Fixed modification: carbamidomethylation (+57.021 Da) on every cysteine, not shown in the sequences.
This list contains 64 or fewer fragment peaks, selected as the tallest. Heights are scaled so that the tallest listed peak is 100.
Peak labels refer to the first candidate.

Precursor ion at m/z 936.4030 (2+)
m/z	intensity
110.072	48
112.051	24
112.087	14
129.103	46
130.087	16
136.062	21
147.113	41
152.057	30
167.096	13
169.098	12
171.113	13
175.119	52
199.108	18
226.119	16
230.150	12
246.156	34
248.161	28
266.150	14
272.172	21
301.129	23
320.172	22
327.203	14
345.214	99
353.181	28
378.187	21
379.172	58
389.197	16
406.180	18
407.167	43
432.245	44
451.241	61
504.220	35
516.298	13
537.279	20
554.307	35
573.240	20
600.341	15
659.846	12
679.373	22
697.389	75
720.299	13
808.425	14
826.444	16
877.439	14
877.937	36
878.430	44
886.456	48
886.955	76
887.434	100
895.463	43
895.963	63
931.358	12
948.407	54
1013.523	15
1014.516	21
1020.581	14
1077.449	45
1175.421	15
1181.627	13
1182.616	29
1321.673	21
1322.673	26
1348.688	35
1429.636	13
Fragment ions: R-NH3 immonium at 112.09; y1-H2O at 129.10; y1-NH3 at 130.09; y1 at 147.11; y2-H2O at 230.15; y2 at 248.16; int. PPA at 266.15; b2 at 320.17; y3-H2O at 327.20; y3 at 345.21; int. PPAS at 353.18; b3-H3PO4 at 389.20; y4 at 432.25; b4-H3PO4 at 504.22; y6 at 600.34; y7-H2O at 679.37; y7 at 697.39; b6-H3PO4 at 720.30; y8-H2O at 808.43; b7 at 931.36; b8-H3PO4 at 948.41; b9-H3PO4 at 1077.45; b9 at 1175.42; b13-H3PO4 at 1429.64
Sequence: RYS(+79.97)DSEIDEPPASPTK (very likely)
Modified residues: phosphorylation on S3 | Molecular formula: C76H119N20O33P | Calculated mass: 1870.7986 Da | Precursor mass error: -3.8 ppm | Matched intensity: 36% | Bond coverage: 8 of 15 | Residues the ladder does not order: R1-Y2, S3-I7, D8-E9, P11-A12

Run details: The sample was sourced from Neurospora crassa. Sample details: strain: FGSC 2489; genotype: wild type; medium: Vogel's salts, pre-grown on 2% sucrose; treatment: no carbon; time: 1 hour; extract: IMAC phosphopeptide enrichment. For these measurements the instrument was Q Exactive.